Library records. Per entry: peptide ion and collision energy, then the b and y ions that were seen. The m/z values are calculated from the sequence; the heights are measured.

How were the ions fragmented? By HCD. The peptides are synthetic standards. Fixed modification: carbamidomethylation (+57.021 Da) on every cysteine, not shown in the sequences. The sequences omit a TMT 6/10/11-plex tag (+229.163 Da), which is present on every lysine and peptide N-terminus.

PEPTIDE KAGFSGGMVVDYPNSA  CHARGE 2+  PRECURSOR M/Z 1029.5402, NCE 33
291.130[4] = y3
388.183[35] = y4
551.246[6] = y5
587.428[6] = b1
597.839[26] = b8++
647.373[31] = b9++
658.465[4] = b2
696.907[13] = b10++
715.487[1] = b3
754.421[100] = b11++
835.952[11] = b12++
862.555[3] = b4
884.479[2] = b13++
941.500[1] = b14++
949.587[2] = b5
985.016[2] = b15++
1006.609[2] = b6
1063.630[2] = b7
1194.671[8] = b8
1293.739[7] = b9
1392.807[5] = b10
1507.834[14] = b11
1670.898[3] = b12

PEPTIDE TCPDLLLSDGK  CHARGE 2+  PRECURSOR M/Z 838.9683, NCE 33
331.218[25] = b1
376.276[8] = y1
433.297[100] = y2
491.249[36] = b2
548.324[10] = y3
635.356[24] = y4
673.863[1] = y10++
703.328[44] = b4
748.440[20] = y5
816.412[15] = b5
861.524[11] = y6
929.496[15] = b6
974.608[18] = y7
1042.580[9] = b7
1089.635[2] = y8
1129.612[2] = b8
1186.688[13] = y9
1244.639[15] = b9
1346.719[5] = y10

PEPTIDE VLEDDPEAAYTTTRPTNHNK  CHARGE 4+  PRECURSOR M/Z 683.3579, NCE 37
314.192[3] = y3++
329.239[7] = b1
376.276[18] = y1
442.323[8] = b2
466.927[2] = y10+++
470.264[2] = y6++
490.319[9] = y2
521.281[4] = y11+++
548.315[2] = y7++
571.365[8] = b3
598.839[7] = y8++
627.378[2] = y3
649.362[22] = y9++
686.392[14] = b4
699.886[52] = y10++
781.418[42] = y11++
801.419[100] = b5
816.936[35] = y12++
852.455[26] = y13++
898.472[3] = b6
916.976[7] = y14++
939.521[6] = y6
1027.515[10] = b7
1098.552[4] = b8
1169.589[4] = b9

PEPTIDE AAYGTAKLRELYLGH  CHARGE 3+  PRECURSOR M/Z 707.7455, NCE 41
156.077[100] = y1
213.098[45] = y2
301.207[24] = b1
326.182[8] = y3
372.244[21] = b2
535.308[8] = b3
561.340[13] = b7++
592.329[5] = b4
617.882[5] = b8++
693.377[5] = b5
695.932[3] = b9++
760.453[6] = b10++
764.414[4] = b6
816.995[5] = b11++
898.527[7] = b12++
955.069[3] = b13++
983.580[9] = b14++

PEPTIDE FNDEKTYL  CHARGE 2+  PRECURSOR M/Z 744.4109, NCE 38
377.239[35] = b1
491.282[20] = b2
546.808[35] = b5++
597.332[36] = b6++
606.308[100] = b3
678.864[36] = b7++
735.351[31] = b4
753.471[28] = y4
882.513[48] = y5
997.540[12] = y6
1111.583[25] = y7

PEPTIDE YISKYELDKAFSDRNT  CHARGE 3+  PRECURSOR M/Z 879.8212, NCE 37
390.210[100] = y3
393.234[67] = b1
475.807[12] = b4++
506.318[33] = b2
557.339[10] = b5++
584.320[83] = y8++
592.269[14] = y5
593.350[12] = b3
621.860[38] = b6++
678.402[12] = b7++
698.375[17] = y10++
735.916[55] = b8++
739.337[12] = y6
810.374[17] = y7
844.428[10] = y12++
914.545[10] = b9++
950.063[12] = b10++
950.608[17] = b4
1066.573[21] = y14++
1123.115[17] = y15++
1124.627[57] = b13++
1167.632[48] = y8
1395.743[7] = y10
1470.824[29] = b8

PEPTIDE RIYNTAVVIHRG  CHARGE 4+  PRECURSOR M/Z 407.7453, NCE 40
185.103[11] = y3++
193.639[6] = b1++
232.140[19] = y2
241.645[4] = y4++
250.181[5] = b2++
331.713[23] = b3++
369.199[87] = y3
386.271[8] = b1
388.734[50] = b4++
439.258[100] = b5++
474.777[74] = b6++
482.283[65] = y4
524.311[10] = b7++
581.352[36] = y5
680.420[9] = y6
776.462[8] = b4
877.509[15] = b5
948.546[20] = b6

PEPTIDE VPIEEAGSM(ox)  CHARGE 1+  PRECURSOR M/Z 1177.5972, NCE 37
166.053[5] = y1
253.085[4] = y2
310.107[3] = y3
329.239[100] = b1
381.144[2] = y4
426.291[12] = b2
539.375[14] = b3
668.418[20] = b4
797.461[20] = b5
849.366[1] = y8
868.498[7] = b6
925.519[5] = b7
1012.551[2] = b8